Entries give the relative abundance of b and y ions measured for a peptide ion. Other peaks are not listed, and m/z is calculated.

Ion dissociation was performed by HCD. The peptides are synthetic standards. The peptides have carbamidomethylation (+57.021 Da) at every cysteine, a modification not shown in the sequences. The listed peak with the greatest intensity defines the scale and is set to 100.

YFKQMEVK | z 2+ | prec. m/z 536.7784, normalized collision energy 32
```text
mass = 147.113 | y = 39 | ion = y1,
mass = 246.181 | y = 44 | ion = y2,
mass = 284.150 | y = 10 | ion = b4(2+),
mass = 311.139 | y = 13 | ion = b2,
mass = 375.224 | y = 7 | ion = y3,
mass = 381.713 | y = 26 | ion = y6(2+),
mass = 414.191 | y = 2 | ion = b6(2+),
mass = 439.234 | y = 2 | ion = b3,
mass = 455.247 | y = 40 | ion = y7(2+),
mass = 506.264 | y = 22 | ion = y4,
mass = 567.293 | y = 10 | ion = b4,
mass = 634.323 | y = 43 | ion = y5,
mass = 698.333 | y = 3 | ion = b5,
mass = 762.418 | y = 100 | ion = y6,
mass = 827.376 | y = 13 | ion = b6,
mass = 909.486 | y = 34 | ion = y7,
mass = 926.444 | y = 4 | ion = b7
```

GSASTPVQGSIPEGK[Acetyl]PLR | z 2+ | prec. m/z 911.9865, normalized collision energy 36
```text
mass = 145.061 | y = 2 | ion = b2,
mass = 175.119 | y = 7 | ion = y1,
mass = 216.098 | y = 1 | ion = b3,
mass = 303.130 | y = 1 | ion = b4,
mass = 385.256 | y = 18 | ion = y3,
mass = 555.361 | y = 2 | ion = y4,
mass = 612.383 | y = 25 | ion = y5,
mass = 741.425 | y = 3 | ion = y6,
mass = 838.478 | y = 100 | ion = y7,
mass = 951.562 | y = 12 | ion = y8,
mass = 1038.594 | y = 15 | ion = y9,
mass = 1095.616 | y = 54 | ion = y10,
mass = 1223.674 | y = 31 | ion = y11,
mass = 1322.743 | y = 9 | ion = y12,
mass = 1419.795 | y = 57 | ion = y13,
mass = 1520.843 | y = 1 | ion = y14
```

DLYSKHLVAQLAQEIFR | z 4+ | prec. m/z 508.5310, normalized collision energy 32
```text
mass = 175.119 | y = 24 | ion = y1,
mass = 218.139 | y = 2 | ion = y3(2+),
mass = 229.118 | y = 25 | ion = b2,
mass = 322.187 | y = 40 | ion = y2,
mass = 392.182 | y = 9 | ion = b3,
mass = 429.229 | y = 3 | ion = b7(2+),
mass = 435.271 | y = 57 | ion = y3,
mass = 478.764 | y = 11 | ion = b8(2+),
mass = 514.282 | y = 14 | ion = b9(2+),
mass = 547.314 | y = 2 | ion = y14(3+),
mass = 564.314 | y = 100 | ion = y4,
mass = 578.311 | y = 72 | ion = b10(2+),
mass = 634.854 | y = 27 | ion = b11(2+),
mass = 670.372 | y = 12 | ion = b12(2+),
mass = 692.373 | y = 94 | ion = y5,
mass = 734.401 | y = 3 | ion = b13(2+),
mass = 763.410 | y = 15 | ion = y6,
mass = 857.452 | y = 4 | ion = b7,
mass = 956.520 | y = 4 | ion = b8,
mass = 1027.557 | y = 7 | ion = b9,
mass = 1155.616 | y = 3 | ion = b10
```

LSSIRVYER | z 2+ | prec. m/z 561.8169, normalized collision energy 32
```text
mass = 175.119 | y = 100 | ion = y1,
mass = 201.123 | y = 20 | ion = b2,
mass = 288.155 | y = 3 | ion = b3,
mass = 304.162 | y = 5 | ion = y2,
mass = 361.701 | y = 3 | ion = y5(2+),
mass = 410.240 | y = 2 | ion = b7(2+),
mass = 418.243 | y = 7 | ion = y6(2+),
mass = 461.759 | y = 8 | ion = y7(2+),
mass = 467.225 | y = 10 | ion = y3,
mass = 505.275 | y = 9 | ion = y8(2+),
mass = 557.341 | y = 11 | ion = b5,
mass = 566.293 | y = 23 | ion = y4,
mass = 656.409 | y = 3 | ion = b6,
mass = 819.472 | y = 10 | ion = b7,
mass = 948.515 | y = 54 | ion = b8
```

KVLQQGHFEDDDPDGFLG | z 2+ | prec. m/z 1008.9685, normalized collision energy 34
```text
mass = 189.123 | y = 38 | ion = y2,
mass = 228.171 | y = 14 | ion = b2,
mass = 336.192 | y = 4 | ion = y3,
mass = 341.255 | y = 15 | ion = b3,
mass = 469.313 | y = 6 | ion = b4,
mass = 534.285 | y = 14 | ion = b9(2+),
mass = 591.799 | y = 11 | ion = b10(2+),
mass = 597.372 | y = 10 | ion = b5,
mass = 605.293 | y = 40 | ion = y6,
mass = 649.312 | y = 17 | ion = b11(2+),
mass = 654.393 | y = 10 | ion = b6,
mass = 706.826 | y = 100 | ion = b12(2+),
mass = 755.352 | y = 8 | ion = b13(2+),
mass = 791.452 | y = 35 | ion = b7,
mass = 812.866 | y = 28 | ion = b14(2+),
mass = 841.376 | y = 54 | ion = b15(2+),
mass = 914.910 | y = 20 | ion = b16(2+),
mass = 938.521 | y = 20 | ion = b8,
mass = 1067.563 | y = 13 | ion = b9,
mass = 1182.590 | y = 11 | ion = b10,
mass = 1297.617 | y = 12 | ion = b11,
mass = 1412.644 | y = 25 | ion = b12
```